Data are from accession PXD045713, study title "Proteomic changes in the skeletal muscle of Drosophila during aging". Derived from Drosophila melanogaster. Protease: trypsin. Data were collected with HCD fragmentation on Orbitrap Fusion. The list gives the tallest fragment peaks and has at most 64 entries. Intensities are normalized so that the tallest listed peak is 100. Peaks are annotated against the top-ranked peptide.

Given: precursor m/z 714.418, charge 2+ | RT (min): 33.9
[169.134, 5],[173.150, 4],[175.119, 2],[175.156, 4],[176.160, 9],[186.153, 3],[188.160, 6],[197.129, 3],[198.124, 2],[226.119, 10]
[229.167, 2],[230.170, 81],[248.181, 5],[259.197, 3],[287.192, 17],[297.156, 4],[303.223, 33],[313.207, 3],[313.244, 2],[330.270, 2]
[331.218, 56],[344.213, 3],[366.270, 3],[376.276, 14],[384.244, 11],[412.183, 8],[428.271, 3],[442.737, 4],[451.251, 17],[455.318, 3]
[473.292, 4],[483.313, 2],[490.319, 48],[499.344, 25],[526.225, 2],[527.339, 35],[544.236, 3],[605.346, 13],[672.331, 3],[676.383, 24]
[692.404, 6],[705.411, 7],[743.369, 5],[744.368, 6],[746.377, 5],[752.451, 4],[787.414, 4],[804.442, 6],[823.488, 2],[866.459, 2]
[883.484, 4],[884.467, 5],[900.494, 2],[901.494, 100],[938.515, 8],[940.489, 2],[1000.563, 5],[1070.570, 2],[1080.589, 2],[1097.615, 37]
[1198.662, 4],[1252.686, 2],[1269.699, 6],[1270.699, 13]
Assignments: y1 +K[TMT6plex] = 376.276, y2 +N = 490.319, y3 +D = 605.346, y4 +A = 676.383, y5 +Q = 804.442, y6 +P = 901.494, y6²⁺ = 451.251, y7 +V = 1000.563, y8 +P = 1097.615, b1 +[TMT6plex]-T = 331.218, b2 +P = 428.271, b3 +V = 527.339, b5 +PQ = 752.451, b6 +A = 823.488, b7 +D = 938.515, y2-NH3 = 473.292, y5-NH3 = 787.414, y6-H2O = 883.484, y6-NH3 = 884.467, y6-NH3²⁺ = 442.737, y8-NH3 = 1080.589, a1 = 303.223, a3 = 499.344, precursor-H2O²⁺ = 705.411, internal PV-CO = 169.134, internal PV = 197.129, internal PQ-CO = 198.124, internal PQ = 226.119, internal PQA = 297.156, internal PQAD = 412.183, internal PQADN = 526.225, tag ion = 230.170
Ranked matches:
  [TMT6plex]-TPVPQADNK[TMT6plex]	99%
Molecular formula: C57[13C]8H108N14[15N]2O19
Theoretical neutral mass: 1426.8186 Da
Bonds covered: 8 of 8
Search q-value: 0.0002
Precursor neutral mass: 1426.821 Da